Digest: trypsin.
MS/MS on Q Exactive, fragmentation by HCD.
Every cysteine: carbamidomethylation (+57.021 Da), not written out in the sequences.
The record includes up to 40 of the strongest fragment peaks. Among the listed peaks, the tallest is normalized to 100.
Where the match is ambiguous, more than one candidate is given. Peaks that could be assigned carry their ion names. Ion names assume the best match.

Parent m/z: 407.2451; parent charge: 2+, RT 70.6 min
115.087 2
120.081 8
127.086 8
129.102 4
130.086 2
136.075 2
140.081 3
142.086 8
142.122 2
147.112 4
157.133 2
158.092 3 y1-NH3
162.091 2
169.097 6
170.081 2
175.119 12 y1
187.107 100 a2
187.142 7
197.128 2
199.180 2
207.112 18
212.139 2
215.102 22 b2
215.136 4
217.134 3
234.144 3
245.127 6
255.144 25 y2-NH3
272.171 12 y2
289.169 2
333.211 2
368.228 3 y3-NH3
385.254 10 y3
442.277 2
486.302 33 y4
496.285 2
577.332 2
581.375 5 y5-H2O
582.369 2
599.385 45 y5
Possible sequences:
1. DVLTLPR	firm
Modifications: none; Molecular formula: C36H64N10O11; Precursor mass error: +0.1 ppm; Intensity explained: 70%; Observed mass: 812.476 Da; Residues the ladder does not order: D1-V2